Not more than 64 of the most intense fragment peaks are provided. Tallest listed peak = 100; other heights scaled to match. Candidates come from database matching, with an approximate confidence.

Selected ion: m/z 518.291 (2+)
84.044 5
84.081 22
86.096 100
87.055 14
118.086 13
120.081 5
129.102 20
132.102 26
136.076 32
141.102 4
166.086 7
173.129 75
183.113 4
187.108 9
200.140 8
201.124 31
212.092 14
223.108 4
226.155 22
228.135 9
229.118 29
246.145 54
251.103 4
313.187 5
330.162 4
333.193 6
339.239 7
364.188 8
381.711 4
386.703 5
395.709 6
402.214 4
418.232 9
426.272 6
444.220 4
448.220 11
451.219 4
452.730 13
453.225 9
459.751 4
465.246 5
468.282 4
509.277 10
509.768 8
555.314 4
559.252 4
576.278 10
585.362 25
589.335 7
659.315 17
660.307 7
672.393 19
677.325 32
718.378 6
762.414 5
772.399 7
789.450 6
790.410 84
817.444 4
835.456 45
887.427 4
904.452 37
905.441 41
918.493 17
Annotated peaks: 84.044 is E-H2O immonium, 84.081 is K-NH3 immonium, 86.096 is L/I immonium, 118.086 is y1, 136.076 is Y immonium, 173.129 is a2, 183.113 is b2-H2O, 201.124 is b2, 223.108 is YS-CO internal, 226.155 is PK internal, 229.118 is y2-H2O, 251.103 is YS internal, 313.187 is SPK internal, 339.239 is PKI internal, 364.188 is b3, 418.232 is y7 2+, 426.272 is SPKI internal, 451.219 is b4, 459.751 is b8 2+, 468.282 is PKIE internal, 585.362 is y5, 672.393 is y6, 789.450 is b7, 817.444 is y7-H2O, 835.456 is y7, 918.493 is b8
Candidate peptides:
  SLYSPKIEV: 99%
Modified residues: none
Formula: C48H78N10O15
Theoretical neutral mass: 1034.5648 Da
Protein match: DNA-dependent protein kinase catalytic subunit (PRKDC, P78527)
Location: 2544-2552
Protein's organism: Homo sapiens
Precursor neutral mass: 1034.567 Da
Stretches of unproven order: S1-L2, P5-I7

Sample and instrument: The sample derives from Homo sapiens. The sample: run type: fraction series; strain: SK-N-MC expressing HLA-A*02:01; material: cells; health: Ewing sarcoma; treatment: interferon gamma; dose: 100 IU/mL; time: 24 h; extract: HLA class I peptides (bb7.2 immunoprecipitation); fraction: 10. No protease was used to prepare these peptides. These are HCD spectra acquired on Orbitrap Fusion.